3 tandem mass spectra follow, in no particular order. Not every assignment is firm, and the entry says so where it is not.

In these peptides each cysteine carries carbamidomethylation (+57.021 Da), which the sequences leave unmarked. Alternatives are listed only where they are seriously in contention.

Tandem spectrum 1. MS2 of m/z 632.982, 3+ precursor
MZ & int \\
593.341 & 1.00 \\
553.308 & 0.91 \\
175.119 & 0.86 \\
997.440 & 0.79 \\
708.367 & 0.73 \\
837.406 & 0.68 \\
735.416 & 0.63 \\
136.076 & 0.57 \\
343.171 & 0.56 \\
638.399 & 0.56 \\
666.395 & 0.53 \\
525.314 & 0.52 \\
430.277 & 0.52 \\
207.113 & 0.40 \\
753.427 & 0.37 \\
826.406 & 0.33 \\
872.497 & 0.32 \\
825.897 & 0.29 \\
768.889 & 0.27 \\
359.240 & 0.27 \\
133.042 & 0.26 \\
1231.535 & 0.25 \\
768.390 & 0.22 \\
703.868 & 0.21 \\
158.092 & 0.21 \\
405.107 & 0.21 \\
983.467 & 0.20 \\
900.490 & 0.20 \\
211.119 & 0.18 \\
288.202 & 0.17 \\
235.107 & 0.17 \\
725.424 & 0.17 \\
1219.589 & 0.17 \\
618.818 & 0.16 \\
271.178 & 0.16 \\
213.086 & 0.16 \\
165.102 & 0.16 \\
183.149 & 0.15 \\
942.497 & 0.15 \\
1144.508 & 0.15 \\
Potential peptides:
1) ARDPLISFCEDYAALR [50%]
2) ARDPLLSFCEDYAALR [50%]
The I/L forms fit the peaks equally well.
What each peak is (top candidate):
mz,ion
133.04,immonium C(cam)
136.08,immonium Y
158.09,y1-NH3+
175.12,y1+
207.11,int(SF-CO)
211.12,b2-NH3+
213.09,int(DP)
235.11,int(SF)
271.18,y2-NH3+
288.20,y2+
343.17,b3+
359.24,y3+
405.11,int(CED)
430.28,y4+
525.31,a5+
553.31,b5+
593.34,y5+
638.40,a6+
666.40,b6+
708.37,y6+
725.42,a7+
735.42,b7-H2O+
753.43,b7+
837.41,y7+
872.50,a8+
900.49,b8+
997.44,y8+
1144.51,y9+
1231.54,y10+

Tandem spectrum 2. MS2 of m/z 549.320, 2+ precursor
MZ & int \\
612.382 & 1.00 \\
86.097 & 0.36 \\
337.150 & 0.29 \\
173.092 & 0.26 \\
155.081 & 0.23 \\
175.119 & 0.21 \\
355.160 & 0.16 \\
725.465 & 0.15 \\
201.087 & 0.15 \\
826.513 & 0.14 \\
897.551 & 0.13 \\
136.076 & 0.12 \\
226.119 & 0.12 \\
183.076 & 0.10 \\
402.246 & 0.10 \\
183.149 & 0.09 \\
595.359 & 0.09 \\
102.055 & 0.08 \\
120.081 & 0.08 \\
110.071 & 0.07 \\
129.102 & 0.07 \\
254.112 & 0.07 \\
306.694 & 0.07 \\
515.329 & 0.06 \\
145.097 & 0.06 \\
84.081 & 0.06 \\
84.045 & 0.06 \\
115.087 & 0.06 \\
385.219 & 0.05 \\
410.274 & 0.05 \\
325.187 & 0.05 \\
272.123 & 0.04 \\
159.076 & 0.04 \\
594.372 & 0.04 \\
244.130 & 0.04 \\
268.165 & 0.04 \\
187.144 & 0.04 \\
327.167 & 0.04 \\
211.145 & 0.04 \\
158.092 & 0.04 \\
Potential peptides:
1) EAATLPLGGLR [99%]
Chemical formula: C48H84N14O15; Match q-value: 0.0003; Protein match: Exopolyphosphatase / guanosine-5'-triphosphate,3'-diphosphate pyrophosphatase (SAMN04488557_2819, A0A1I7NQD6)
What each peak is:
mz,ion
84.05,immonium E-H2O
86.10,immonium L/I
102.06,a1+
158.09,y1-NH3+
173.09,a2+
175.12,y1+
183.08,b2-H2O+
183.15,int(LP-CO)
201.09,b2+
211.15,int(LP)
244.13,a3+
254.11,b3-H2O+
268.17,int(PLG)
272.12,b3+
306.69,y6++
325.19,int(PLGG)
355.16,b4-H2O+
385.22,y4-NH3+
402.25,y4+
515.33,y5+
595.36,y6-NH3+
612.38,y6+
725.47,y7+
826.51,y8+
897.55,y9+

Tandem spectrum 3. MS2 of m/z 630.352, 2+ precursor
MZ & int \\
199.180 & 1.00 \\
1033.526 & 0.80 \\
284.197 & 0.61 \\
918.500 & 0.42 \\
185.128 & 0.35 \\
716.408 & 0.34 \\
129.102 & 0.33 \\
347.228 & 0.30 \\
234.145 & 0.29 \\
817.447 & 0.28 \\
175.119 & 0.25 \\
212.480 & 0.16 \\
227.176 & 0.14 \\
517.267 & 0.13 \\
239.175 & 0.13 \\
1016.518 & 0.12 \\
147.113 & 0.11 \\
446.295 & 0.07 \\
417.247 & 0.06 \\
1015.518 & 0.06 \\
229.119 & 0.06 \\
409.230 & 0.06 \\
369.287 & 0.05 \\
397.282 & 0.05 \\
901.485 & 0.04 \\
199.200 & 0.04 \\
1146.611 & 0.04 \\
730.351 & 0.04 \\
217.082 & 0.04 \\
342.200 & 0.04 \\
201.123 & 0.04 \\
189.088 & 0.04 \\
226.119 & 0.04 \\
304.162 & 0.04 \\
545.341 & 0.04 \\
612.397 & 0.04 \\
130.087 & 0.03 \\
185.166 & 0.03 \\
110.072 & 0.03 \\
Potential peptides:
1) LIDTTGNKIER [99%]
Chemical formula: C53H94N16O19; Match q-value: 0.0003; Protein match: Exopolyphosphatase / guanosine-5'-triphosphate,3'-diphosphate pyrophosphatase (SAMN04488557_2819, A0A1I7NQD6)
What each peak is:
mz,ion
175.12,y1+
189.09,int(DT-CO)
199.18,a2+
201.12,int(ID-CO)
217.08,int(DT)
227.18,b2+
229.12,int(ID)
304.16,y2+
342.20,b3+
409.23,y7++
417.25,y3+
517.27,y9++
545.34,y4+
716.41,y6+
817.45,y7+
918.50,y8+
1015.52,y9-H2O+
1033.53,y9+
1146.61,y10+

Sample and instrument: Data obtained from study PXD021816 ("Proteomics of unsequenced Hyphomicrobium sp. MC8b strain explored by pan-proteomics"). The sample material stems from Hyphomicrobium sp. MC8b. Differential label-free shotgun proteomics of the unsequenced dichloromethane-degrading bacterium Hyphomicrobium sp. MC8b grown with dichloromethane or methanol as sole carbon source (five biological replicates each in the study), searched against a pan-proteome database of 13 Hyphomicrobium genomes. The aim was to identify proteins needed for dichloromethane degradation, notably the DcmA dehalogenase. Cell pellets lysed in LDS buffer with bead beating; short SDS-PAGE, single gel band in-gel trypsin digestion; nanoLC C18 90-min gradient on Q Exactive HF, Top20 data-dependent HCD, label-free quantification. The proteins were cleaved with trypsin. The experiment used Q Exactive HF as its mass spectrometer.